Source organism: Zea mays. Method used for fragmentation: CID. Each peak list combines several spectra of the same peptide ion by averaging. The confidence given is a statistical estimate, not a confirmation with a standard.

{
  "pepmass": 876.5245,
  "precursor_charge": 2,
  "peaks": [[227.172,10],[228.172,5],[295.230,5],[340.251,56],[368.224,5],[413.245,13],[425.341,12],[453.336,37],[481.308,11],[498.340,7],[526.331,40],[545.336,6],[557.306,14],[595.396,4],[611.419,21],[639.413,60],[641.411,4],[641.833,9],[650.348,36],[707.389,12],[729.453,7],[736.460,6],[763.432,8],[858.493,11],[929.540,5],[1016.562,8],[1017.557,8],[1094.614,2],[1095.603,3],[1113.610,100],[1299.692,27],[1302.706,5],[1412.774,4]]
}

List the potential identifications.
LLLIWPSAEALSVALR
Reliability: very strong, 99%

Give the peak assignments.
545.336: y5
729.453: y7 +AL
858.493: y8 +E
929.540: y9 +A
1016.562: y10 +S
1113.610: y11 +P
557.306: y11++
1299.692: y12 +W
650.348: y12++
1412.774: y13 +I
763.432: y14++ +L
227.172: b2 +LL
340.251: b3 +L
453.336: b4 +I
639.413: b5 +W
736.460: b6 +P
1094.614: b10
1095.603: y11-H2O
641.833: y12-NH3++
425.341: a4
611.419: a5
413.245: internal-LIW
526.331: internal-LLIW
1017.557: y10 M+1

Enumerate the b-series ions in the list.
b2, b3, b4, b5, b6 and b10.

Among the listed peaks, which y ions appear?
y5, y7, y8, y9, y10, y11, y12, y13 and y14.

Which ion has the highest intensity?
m/z 1113.610 corresponds to y11, i.e. the last 11 residues (PSAEALSVALR), charge 1+.